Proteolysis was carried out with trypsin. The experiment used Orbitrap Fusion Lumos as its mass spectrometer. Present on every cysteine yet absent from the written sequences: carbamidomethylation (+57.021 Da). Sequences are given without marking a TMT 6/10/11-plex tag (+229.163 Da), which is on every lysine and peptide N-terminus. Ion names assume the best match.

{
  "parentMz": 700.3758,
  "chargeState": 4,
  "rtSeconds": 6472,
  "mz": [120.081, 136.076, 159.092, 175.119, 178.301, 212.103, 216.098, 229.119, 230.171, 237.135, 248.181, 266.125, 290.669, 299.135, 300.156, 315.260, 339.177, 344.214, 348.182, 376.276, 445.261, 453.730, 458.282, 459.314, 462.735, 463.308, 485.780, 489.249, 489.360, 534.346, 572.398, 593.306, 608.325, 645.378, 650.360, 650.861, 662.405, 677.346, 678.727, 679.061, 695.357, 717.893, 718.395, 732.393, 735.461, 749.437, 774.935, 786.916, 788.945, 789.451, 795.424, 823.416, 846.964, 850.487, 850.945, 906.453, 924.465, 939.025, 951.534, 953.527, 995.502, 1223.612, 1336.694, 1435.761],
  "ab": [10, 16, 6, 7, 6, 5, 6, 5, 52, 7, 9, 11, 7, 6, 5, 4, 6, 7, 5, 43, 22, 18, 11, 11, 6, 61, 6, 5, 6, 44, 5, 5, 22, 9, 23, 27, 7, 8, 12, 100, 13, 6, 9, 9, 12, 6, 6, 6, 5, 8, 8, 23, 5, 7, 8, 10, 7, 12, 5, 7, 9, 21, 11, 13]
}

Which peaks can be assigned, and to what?
120.081 [Imm-F] | 136.076 [Imm-Y] | 216.098 [SQ internal] | 229.119 [LD internal] | 230.171 [intact tag] | 237.135 [VH internal] | 266.125 [HQ internal] | 300.156 [ALD internal] | 344.214 [b1] | 376.276 [y1] | 445.261 [b2] | 463.308 [y2] | 534.346 [y3] | 608.325 [b3] | 645.378 [y4-NH3] | 662.405 [y4] | 677.346 [b4-H2O] | 695.357 [b4] | 749.437 [y5] | 786.916 [b12^2+] | 795.424 [a5] | 823.416 [b5] | 850.487 [y6] | 850.945 [b13^2+] | 906.453 [b6-H2O] | 924.465 [b6] | 951.534 [y7] | 995.502 [b7] | 1223.612 [b9] | 1336.694 [b10] | 1435.761 [b11]

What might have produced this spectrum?
NTYSQTALDIVHQFTTSQASK
Posterior probability: 99%
Competing matches: n/a

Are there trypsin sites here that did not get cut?
None present.

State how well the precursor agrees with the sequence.
Theoretical m/z 700.3736; mass error +3.2 ppm.